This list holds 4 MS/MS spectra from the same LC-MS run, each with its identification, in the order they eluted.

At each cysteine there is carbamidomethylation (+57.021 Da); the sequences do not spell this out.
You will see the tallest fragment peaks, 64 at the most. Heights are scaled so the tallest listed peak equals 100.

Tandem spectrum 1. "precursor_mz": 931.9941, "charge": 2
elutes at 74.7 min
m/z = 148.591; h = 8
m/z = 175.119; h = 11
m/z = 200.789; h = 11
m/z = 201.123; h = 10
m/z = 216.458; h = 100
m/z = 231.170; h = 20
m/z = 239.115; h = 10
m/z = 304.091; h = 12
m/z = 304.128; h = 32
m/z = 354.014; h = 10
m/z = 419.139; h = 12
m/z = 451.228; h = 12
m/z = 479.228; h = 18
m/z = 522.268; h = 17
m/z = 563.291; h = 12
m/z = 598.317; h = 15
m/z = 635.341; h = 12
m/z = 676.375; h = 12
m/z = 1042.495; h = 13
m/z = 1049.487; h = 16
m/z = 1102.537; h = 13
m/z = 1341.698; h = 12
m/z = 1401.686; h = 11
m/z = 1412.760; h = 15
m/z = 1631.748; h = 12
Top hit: ALEHALTLEHIMDLTR
Probability correct: 0.90
Mods: none
Calculated monoisotopic mass: 1861.9720 Da
Error: +0.9 ppm
Matched peaks:
m/z = 148.591; h = 8; label = ?
m/z = 175.119; h = 11; label = y(1)
m/z = 200.789; h = 11; label = ?
m/z = 201.123; h = 10; label = ?
m/z = 216.458; h = 100; label = ?
m/z = 231.170; h = 20; label = ?
m/z = 239.115; h = 10; label = ?
m/z = 304.091; h = 12; label = ?
m/z = 304.128; h = 32; label = ?
m/z = 354.014; h = 10; label = ?
m/z = 419.139; h = 12; label = ?
m/z = 451.228; h = 12; label = b(4)
m/z = 479.228; h = 18; label = ?
m/z = 522.268; h = 17; label = b(5)
m/z = 563.291; h = 12; label = ?
m/z = 598.317; h = 15; label = ?
m/z = 635.341; h = 12; label = b(6)
m/z = 676.375; h = 12; label = ?
m/z = 1042.495; h = 13; label = ?
m/z = 1049.487; h = 16; label = ?
m/z = 1102.537; h = 13; label = ?
m/z = 1341.698; h = 12; label = y(11)
m/z = 1401.686; h = 11; label = ?
m/z = 1412.760; h = 15; label = y(12)
m/z = 1631.748; h = 12; label = ?

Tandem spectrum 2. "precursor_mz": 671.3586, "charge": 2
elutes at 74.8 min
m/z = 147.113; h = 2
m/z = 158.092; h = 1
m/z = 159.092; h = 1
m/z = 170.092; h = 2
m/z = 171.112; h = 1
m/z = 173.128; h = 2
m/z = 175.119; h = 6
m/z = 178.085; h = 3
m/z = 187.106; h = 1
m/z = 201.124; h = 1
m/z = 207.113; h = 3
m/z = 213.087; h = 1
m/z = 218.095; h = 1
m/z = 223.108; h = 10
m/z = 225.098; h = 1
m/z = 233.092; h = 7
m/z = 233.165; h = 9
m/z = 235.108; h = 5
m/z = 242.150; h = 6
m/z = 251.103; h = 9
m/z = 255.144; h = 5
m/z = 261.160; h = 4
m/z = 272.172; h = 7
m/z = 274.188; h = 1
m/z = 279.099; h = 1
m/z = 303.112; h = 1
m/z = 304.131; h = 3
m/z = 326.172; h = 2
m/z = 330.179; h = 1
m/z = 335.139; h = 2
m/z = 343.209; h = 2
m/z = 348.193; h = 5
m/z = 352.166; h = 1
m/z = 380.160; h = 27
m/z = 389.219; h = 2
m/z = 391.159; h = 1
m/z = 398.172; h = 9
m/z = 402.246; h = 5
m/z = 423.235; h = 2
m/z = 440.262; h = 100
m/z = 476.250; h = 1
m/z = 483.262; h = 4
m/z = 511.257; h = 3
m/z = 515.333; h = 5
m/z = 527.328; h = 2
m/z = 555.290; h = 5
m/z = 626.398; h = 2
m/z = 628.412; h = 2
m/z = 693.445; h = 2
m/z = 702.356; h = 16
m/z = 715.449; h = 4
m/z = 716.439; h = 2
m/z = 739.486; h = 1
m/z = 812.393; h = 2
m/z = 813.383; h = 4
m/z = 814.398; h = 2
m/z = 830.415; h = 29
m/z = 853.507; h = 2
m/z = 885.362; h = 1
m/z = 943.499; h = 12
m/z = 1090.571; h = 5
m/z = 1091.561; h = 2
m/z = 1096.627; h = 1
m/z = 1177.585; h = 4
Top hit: NMGWNLVGPVVR
Probability correct: 0.90
Mods: none
Calculated monoisotopic mass: 1340.7023 Da
Error: +0.2 ppm
Matched peaks:
m/z = 147.113; h = 2; label = ?
m/z = 158.092; h = 1; label = y(1)-NH3
m/z = 159.092; h = 1; label = W immonium
m/z = 170.092; h = 2; label = ?
m/z = 171.112; h = 1; label = ?
m/z = 173.128; h = 2; label = ?
m/z = 175.119; h = 6; label = y(1)
m/z = 178.085; h = 3; label = ?
m/z = 187.106; h = 1; label = ?
m/z = 201.124; h = 1; label = ?
m/z = 207.113; h = 3; label = ?
m/z = 213.087; h = 1; label = ?
m/z = 218.095; h = 1; label = a(2)
m/z = 223.108; h = 10; label = ?
m/z = 225.098; h = 1; label = ?
m/z = 233.092; h = 7; label = ?
m/z = 233.165; h = 9; label = ?
m/z = 235.108; h = 5; label = ?
m/z = 242.150; h = 6; label = ?
m/z = 251.103; h = 9; label = ?
m/z = 255.144; h = 5; label = ?
m/z = 261.160; h = 4; label = ?
m/z = 272.172; h = 7; label = ?
m/z = 274.188; h = 1; label = y(2)
m/z = 279.099; h = 1; label = ?
m/z = 303.112; h = 1; label = b(3)
m/z = 304.131; h = 3; label = ?
m/z = 326.172; h = 2; label = ?
m/z = 330.179; h = 1; label = ?
m/z = 335.139; h = 2; label = ?
m/z = 343.209; h = 2; label = ?
m/z = 348.193; h = 5; label = ?
m/z = 352.166; h = 1; label = ?
m/z = 380.160; h = 27; label = ?
m/z = 389.219; h = 2; label = ?
m/z = 391.159; h = 1; label = ?
m/z = 398.172; h = 9; label = ?
m/z = 402.246; h = 5; label = ?
m/z = 423.235; h = 2; label = ?
m/z = 440.262; h = 100; label = ?
m/z = 476.250; h = 1; label = ?
m/z = 483.262; h = 4; label = ?
m/z = 511.257; h = 3; label = ?
m/z = 515.333; h = 5; label = ?
m/z = 527.328; h = 2; label = y(5)
m/z = 555.290; h = 5; label = ?
m/z = 626.398; h = 2; label = y(6)
m/z = 628.412; h = 2; label = ?
m/z = 693.445; h = 2; label = ?
m/z = 702.356; h = 16; label = ?
m/z = 715.449; h = 4; label = ?
m/z = 716.439; h = 2; label = ?
m/z = 739.486; h = 1; label = y(7)
m/z = 812.393; h = 2; label = ?
m/z = 813.383; h = 4; label = ?
m/z = 814.398; h = 2; label = ?
m/z = 830.415; h = 29; label = ?
m/z = 853.507; h = 2; label = ?
m/z = 885.362; h = 1; label = ?
m/z = 943.499; h = 12; label = ?
m/z = 1090.571; h = 5; label = ?
m/z = 1091.561; h = 2; label = ?
m/z = 1096.627; h = 1; label = y(10)
m/z = 1177.585; h = 4; label = ?

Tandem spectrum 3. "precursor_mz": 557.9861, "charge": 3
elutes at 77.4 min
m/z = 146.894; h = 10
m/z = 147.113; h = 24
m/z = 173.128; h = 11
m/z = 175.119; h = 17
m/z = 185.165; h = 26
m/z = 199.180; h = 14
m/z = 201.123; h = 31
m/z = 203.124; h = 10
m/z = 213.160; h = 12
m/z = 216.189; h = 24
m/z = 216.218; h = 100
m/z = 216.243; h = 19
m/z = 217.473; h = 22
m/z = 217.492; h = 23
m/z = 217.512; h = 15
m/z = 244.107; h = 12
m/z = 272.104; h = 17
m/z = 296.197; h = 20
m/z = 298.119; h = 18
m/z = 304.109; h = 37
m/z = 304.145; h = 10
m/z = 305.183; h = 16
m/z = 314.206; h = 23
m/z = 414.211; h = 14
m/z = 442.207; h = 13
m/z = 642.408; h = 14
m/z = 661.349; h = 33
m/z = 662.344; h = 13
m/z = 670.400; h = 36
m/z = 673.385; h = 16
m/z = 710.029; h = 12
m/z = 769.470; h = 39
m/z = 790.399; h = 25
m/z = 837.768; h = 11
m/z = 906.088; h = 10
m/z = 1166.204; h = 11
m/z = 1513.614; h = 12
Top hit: GRFPVIVIEGLDATGK
Probability correct: 0.90
Mods: none
Calculated monoisotopic mass: 1670.9356 Da
Error: +0.5 ppm
Matched peaks:
m/z = 146.894; h = 10; label = ?
m/z = 147.113; h = 24; label = y(1)
m/z = 173.128; h = 11; label = ?
m/z = 175.119; h = 17; label = ?
m/z = 185.165; h = 26; label = ?
m/z = 199.180; h = 14; label = ?
m/z = 201.123; h = 31; label = ?
m/z = 203.124; h = 10; label = ?
m/z = 213.160; h = 12; label = ?
m/z = 216.189; h = 24; label = ?
m/z = 216.218; h = 100; label = ?
m/z = 216.243; h = 19; label = ?
m/z = 217.473; h = 22; label = ?
m/z = 217.492; h = 23; label = ?
m/z = 217.512; h = 15; label = ?
m/z = 244.107; h = 12; label = ?
m/z = 272.104; h = 17; label = ?
m/z = 296.197; h = 20; label = ?
m/z = 298.119; h = 18; label = ?
m/z = 304.109; h = 37; label = ?
m/z = 304.145; h = 10; label = ?
m/z = 305.183; h = 16; label = y(3)
m/z = 314.206; h = 23; label = ?
m/z = 414.211; h = 14; label = ?
m/z = 442.207; h = 13; label = ?
m/z = 642.408; h = 14; label = a(6)
m/z = 661.349; h = 33; label = y(7)
m/z = 662.344; h = 13; label = ?
m/z = 670.400; h = 36; label = b(6)
m/z = 673.385; h = 16; label = ?
m/z = 710.029; h = 12; label = ?
m/z = 769.470; h = 39; label = b(7)
m/z = 790.399; h = 25; label = y(8)
m/z = 837.768; h = 11; label = ?
m/z = 906.088; h = 10; label = ?
m/z = 1166.204; h = 11; label = ?
m/z = 1513.614; h = 12; label = ?

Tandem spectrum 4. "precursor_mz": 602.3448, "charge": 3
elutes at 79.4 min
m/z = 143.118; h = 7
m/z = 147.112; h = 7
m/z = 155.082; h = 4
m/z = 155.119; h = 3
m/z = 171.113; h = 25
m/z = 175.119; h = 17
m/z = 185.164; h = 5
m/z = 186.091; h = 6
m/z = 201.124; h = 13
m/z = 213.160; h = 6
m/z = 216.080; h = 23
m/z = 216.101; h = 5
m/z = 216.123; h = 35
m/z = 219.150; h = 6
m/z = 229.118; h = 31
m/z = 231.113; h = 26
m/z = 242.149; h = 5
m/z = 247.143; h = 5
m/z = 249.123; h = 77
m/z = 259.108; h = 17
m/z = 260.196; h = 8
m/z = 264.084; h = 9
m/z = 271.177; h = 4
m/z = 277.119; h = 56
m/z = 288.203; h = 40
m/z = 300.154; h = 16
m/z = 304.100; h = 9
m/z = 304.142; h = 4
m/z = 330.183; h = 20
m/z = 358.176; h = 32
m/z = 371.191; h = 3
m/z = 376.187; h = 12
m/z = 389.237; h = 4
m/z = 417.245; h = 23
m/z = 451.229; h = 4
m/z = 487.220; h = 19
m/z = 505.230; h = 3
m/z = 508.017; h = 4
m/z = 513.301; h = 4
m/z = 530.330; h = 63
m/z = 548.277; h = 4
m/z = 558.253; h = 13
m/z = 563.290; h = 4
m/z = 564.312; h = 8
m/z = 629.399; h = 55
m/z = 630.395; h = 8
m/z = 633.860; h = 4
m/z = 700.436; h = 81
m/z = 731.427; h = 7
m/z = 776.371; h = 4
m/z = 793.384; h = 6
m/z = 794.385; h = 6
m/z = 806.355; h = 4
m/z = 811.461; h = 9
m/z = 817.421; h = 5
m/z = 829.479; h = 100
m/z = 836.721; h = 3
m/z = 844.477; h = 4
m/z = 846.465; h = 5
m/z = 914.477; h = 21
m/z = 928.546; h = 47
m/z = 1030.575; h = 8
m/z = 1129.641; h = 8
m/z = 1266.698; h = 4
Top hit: LGASPLHVDLATLQELK
Probability correct: 0.90
Mods: none
Calculated monoisotopic mass: 1804.0094 Da
Error: +1.7 ppm
Matched peaks:
m/z = 143.118; h = 7; label = a(2)
m/z = 147.112; h = 7; label = y(1)
m/z = 155.082; h = 4; label = ?
m/z = 155.119; h = 3; label = ?
m/z = 171.113; h = 25; label = b(2)
m/z = 175.119; h = 17; label = ?
m/z = 185.164; h = 5; label = ?
m/z = 186.091; h = 6; label = ?
m/z = 201.124; h = 13; label = ?
m/z = 213.160; h = 6; label = ?
m/z = 216.080; h = 23; label = ?
m/z = 216.101; h = 5; label = ?
m/z = 216.123; h = 35; label = ?
m/z = 219.150; h = 6; label = ?
m/z = 229.118; h = 31; label = ?
m/z = 231.113; h = 26; label = ?
m/z = 242.149; h = 5; label = b(3)
m/z = 247.143; h = 5; label = ?
m/z = 249.123; h = 77; label = ?
m/z = 259.108; h = 17; label = ?
m/z = 260.196; h = 8; label = y(2)
m/z = 264.084; h = 9; label = ?
m/z = 271.177; h = 4; label = ?
m/z = 277.119; h = 56; label = ?
m/z = 288.203; h = 40; label = ?
m/z = 300.154; h = 16; label = ?
m/z = 304.100; h = 9; label = ?
m/z = 304.142; h = 4; label = ?
m/z = 330.183; h = 20; label = ?
m/z = 358.176; h = 32; label = ?
m/z = 371.191; h = 3; label = ?
m/z = 376.187; h = 12; label = ?
m/z = 389.237; h = 4; label = y(3)
m/z = 417.245; h = 23; label = ?
m/z = 451.229; h = 4; label = ?
m/z = 487.220; h = 19; label = ?
m/z = 505.230; h = 3; label = ?
m/z = 508.017; h = 4; label = ?
m/z = 513.301; h = 4; label = ?
m/z = 530.330; h = 63; label = ?
m/z = 548.277; h = 4; label = ?
m/z = 558.253; h = 13; label = ?
m/z = 563.290; h = 4; label = ?
m/z = 564.312; h = 8; label = ?
m/z = 629.399; h = 55; label = ?
m/z = 630.395; h = 8; label = ?
m/z = 633.860; h = 4; label = y(11)²⁺
m/z = 700.436; h = 81; label = ?
m/z = 731.427; h = 7; label = y(6)
m/z = 776.371; h = 4; label = ?
m/z = 793.384; h = 6; label = ?
m/z = 794.385; h = 6; label = ?
m/z = 806.355; h = 4; label = ?
m/z = 811.461; h = 9; label = ?
m/z = 817.421; h = 5; label = ?
m/z = 829.479; h = 100; label = ?
m/z = 836.721; h = 3; label = ?
m/z = 844.477; h = 4; label = ?
m/z = 846.465; h = 5; label = y(16)²⁺
m/z = 914.477; h = 21; label = ?
m/z = 928.546; h = 47; label = ?
m/z = 1030.575; h = 8; label = y(9)
m/z = 1129.641; h = 8; label = y(10)
m/z = 1266.698; h = 4; label = y(11)
Another precursor seems to contribute: EFVEAVLELR [z=2] - 175.119 y(1); 277.119 b(2); 288.203 y(2); 376.187 b(3); 417.245 y(3); 505.230 b(4); 530.330 y(4); 629.399 y(5); 700.436 y(6); 829.479 y(7); 928.546 y(8)

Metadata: The origin of the sample is Bos taurus. The sample: material: anterior pituitary; time: 21 weeks of age. Digested with trypsin. Acquisition details: instrument Q Exactive HF, fragmentation HCD.